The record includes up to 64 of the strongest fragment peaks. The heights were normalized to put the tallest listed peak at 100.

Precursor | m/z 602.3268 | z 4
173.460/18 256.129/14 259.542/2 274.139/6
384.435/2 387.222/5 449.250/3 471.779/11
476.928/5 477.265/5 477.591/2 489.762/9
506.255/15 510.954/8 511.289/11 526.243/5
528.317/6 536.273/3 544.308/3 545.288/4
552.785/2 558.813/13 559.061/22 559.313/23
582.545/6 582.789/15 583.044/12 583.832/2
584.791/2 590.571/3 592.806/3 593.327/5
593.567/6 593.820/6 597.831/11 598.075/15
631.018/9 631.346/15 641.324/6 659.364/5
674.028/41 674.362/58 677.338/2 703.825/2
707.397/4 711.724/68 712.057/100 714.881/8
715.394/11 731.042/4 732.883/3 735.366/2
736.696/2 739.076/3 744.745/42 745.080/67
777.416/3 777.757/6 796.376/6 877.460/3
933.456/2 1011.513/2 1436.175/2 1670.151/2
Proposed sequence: SSVLENFVGRDFLPRGSGIVTR [90%]
Modified residues: none
Chemical formula: C106H172N32O32
Monoisotopic mass: 2405.2815 Da
Error: -1.4 ppm
Share of listed intensity explained: 73%
Bonds covered: 9 of 21
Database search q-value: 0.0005
Observed mass: 2405.278 Da
Order not shown by the fragments: N6-V8, D11-F12, P14-R22
Peak identities:
173.460/18 [?] 256.129/14 [b3-H2O] 259.542/2 [?] 274.139/6 [b3]
384.435/2 [?] 387.222/5 [b4] 449.250/3 [?] 471.779/11 [y9++]
476.928/5 [?] 477.265/5 [?] 477.591/2 [?] 489.762/9 [?]
506.255/15 [?] 510.954/8 [y14+++] 511.289/11 [y14+++ isotope] 526.243/5 [?]
528.317/6 [y10++] 536.273/3 [b10-H2O++] 544.308/3 [?] 545.288/4 [b10++]
552.785/2 [?] 558.813/13 [y20++++] 559.061/22 [y20++++ isotope] 559.313/23 [y20++++ 2nd isotope]
582.545/6 [?] 582.789/15 [?] 583.044/12 [?] 583.832/2 [?]
584.791/2 [?] 590.571/3 [?] 592.806/3 [?] 593.327/5 [?]
593.567/6 [?] 593.820/6 [?] 597.831/11 [parent-H2O++++] 598.075/15 [parent-NH3++++]
631.018/9 [y17+++] 631.346/15 [y17+++ isotope] 641.324/6 [?] 659.364/5 [y12++]
674.028/41 [y18+++] 674.362/58 [y18+++ isotope] 677.338/2 [?] 703.825/2 [?]
707.397/4 [?] 711.724/68 [y19+++] 712.057/100 [y19+++ isotope] 714.881/8 [?]
715.394/11 [?] 731.042/4 [?] 732.883/3 [b13++] 735.366/2 [?]
736.696/2 [?] 739.076/3 [?] 744.745/42 [y20+++] 745.080/67 [y20+++ isotope]
777.416/3 [?] 777.757/6 [?] 796.376/6 [?] 877.460/3 [?]
933.456/2 [b9] 1011.513/2 [?] 1436.175/2 [?] 1670.151/2 [?]

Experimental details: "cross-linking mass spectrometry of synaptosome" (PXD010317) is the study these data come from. Sample species: Mus musculus. Synaptosomes/microsomes isolated by sucrose-gradient centrifugation, cross-linked with 1 mM DSSO, reduced, alkylated, Lys-C/trypsin digested, SCX fractionated; C18 reversed-phase LC on Orbitrap with CID-MS2-MS3-ETD-MS2 acquisition. Sample conditions: run type: fraction series; strain: C57BL/6; material: hippocampus; extract: synaptosome fraction; treatment: DSSO cross-linking; fraction: SCX fraction 18. Protein cleavage by trypsin. Fragmentation: CID; instrument: LTQ Orbitrap Elite.